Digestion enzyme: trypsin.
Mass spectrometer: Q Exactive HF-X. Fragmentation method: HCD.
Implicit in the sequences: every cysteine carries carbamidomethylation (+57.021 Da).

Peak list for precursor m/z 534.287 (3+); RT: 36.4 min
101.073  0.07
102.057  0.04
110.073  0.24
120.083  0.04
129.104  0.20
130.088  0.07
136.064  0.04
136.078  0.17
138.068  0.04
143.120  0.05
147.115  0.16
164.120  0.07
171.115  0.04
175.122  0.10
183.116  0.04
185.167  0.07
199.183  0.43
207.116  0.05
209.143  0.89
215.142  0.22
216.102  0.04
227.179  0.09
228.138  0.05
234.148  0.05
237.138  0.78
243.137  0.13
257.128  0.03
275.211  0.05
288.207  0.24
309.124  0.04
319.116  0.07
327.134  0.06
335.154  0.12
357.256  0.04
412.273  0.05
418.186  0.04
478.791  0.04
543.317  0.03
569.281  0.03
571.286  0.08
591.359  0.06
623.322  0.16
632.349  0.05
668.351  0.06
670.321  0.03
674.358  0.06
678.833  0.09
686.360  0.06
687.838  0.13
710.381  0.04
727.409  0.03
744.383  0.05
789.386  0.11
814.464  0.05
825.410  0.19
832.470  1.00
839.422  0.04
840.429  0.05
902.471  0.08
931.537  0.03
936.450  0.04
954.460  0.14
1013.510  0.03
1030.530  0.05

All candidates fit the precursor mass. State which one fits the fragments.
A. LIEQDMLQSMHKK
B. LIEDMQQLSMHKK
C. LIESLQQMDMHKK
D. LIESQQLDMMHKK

LIESQQLDMMHKK, choice D. b and y ions matched in the spectrum: 7 for A, 7 for B, 8 for C and 11 for D.

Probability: 0.99
Annotated peaks: 199.183 [a_2], 110.073 [immonium H], 129.104 [y_1-H2O], 147.115 [y_1], 623.322 [y_10 2+], 687.838 [y_11 2+], 789.386 [y_6], 227.179 [b_2], 678.833 [y_11-H2O 2+], 902.471 [y_7], 571.286 [y_9-NH3 2+], 130.088 [y_1-NH3], 101.073 [immonium Q], 674.358 [y_5], 412.273 [y_3], 744.383 [y_12 2+], 275.211 [y_2], 1030.530 [y_8], 102.057 [immonium E], 543.317 [y_4], 1013.510 [y_8-NH3]